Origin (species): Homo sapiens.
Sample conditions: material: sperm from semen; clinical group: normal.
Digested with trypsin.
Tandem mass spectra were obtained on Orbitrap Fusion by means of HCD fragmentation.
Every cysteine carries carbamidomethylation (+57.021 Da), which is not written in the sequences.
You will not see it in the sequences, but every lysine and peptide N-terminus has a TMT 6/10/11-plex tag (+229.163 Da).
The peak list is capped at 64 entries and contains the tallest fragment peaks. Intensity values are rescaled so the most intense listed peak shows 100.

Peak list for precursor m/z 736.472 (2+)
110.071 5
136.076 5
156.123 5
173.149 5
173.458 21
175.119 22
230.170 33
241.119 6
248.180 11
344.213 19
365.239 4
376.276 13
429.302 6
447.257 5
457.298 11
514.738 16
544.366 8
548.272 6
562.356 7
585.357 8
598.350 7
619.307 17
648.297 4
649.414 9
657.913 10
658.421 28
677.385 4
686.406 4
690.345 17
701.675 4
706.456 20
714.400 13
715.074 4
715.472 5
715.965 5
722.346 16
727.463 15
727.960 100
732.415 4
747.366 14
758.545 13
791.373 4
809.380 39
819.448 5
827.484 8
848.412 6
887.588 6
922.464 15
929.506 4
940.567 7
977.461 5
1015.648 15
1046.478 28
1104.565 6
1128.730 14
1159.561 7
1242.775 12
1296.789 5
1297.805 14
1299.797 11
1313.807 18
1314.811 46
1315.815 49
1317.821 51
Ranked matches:
#1 NIQELLKR (prob. 99%)
PTMs: only the fixed ones | Bonds covered: 7 of 7 | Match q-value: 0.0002 | Source protein: Tektin-4 (TEKT4, Q8WW24) | Location: 173-180 | Taxon: Homo sapiens | Precursor neutral mass: 1470.929 Da | Order not shown by the fragments: none
Ions assigned: 175.119: y1+, 230.170: whole tag, 344.213: b1+, 429.302: a2+, 457.298: b2+, 585.357: b3+, 649.414: b7++, 686.406: a4+, 714.400: b4+, 727.463: precursor-H2O++, 727.960: precursor-NH3++, 758.545: y4+, 827.484: b5+, 887.588: y5+, 940.567: b6+, 1015.648: y6+, 1128.730: y7+